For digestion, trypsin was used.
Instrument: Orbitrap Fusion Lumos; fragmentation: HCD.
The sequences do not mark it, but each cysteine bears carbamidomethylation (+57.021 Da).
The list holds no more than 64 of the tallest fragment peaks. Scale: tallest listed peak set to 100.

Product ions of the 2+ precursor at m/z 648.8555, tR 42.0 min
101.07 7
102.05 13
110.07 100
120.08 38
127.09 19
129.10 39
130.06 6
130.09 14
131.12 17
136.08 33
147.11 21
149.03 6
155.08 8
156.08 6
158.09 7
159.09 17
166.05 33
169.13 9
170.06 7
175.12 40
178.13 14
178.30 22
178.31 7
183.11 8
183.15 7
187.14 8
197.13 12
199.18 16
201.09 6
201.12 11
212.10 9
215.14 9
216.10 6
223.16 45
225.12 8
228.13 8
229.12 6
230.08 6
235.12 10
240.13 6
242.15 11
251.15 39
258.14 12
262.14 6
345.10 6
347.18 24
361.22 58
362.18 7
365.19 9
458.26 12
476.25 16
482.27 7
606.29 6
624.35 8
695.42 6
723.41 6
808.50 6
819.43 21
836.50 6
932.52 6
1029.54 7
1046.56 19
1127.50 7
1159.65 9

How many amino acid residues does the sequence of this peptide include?
Residues: 11.

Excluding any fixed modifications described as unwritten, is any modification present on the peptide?
Yes. Modification entry: deamidation on N8.

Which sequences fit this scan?
HLNLPVFN(+0.98)SVR, 98%

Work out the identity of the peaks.
175.12 y1
361.22 y3
476.25 y4
819.43 y7
932.52 y8
1046.56 y9
1159.65 y10
251.15 b2
365.19 b3
158.09 y1-17
606.29 y5-17
1029.54 y9-17
347.18 b3-18
223.16 a2
169.13 int PV-28
197.13 int PV
228.13 int LN
110.07 immonium H
120.08 immonium F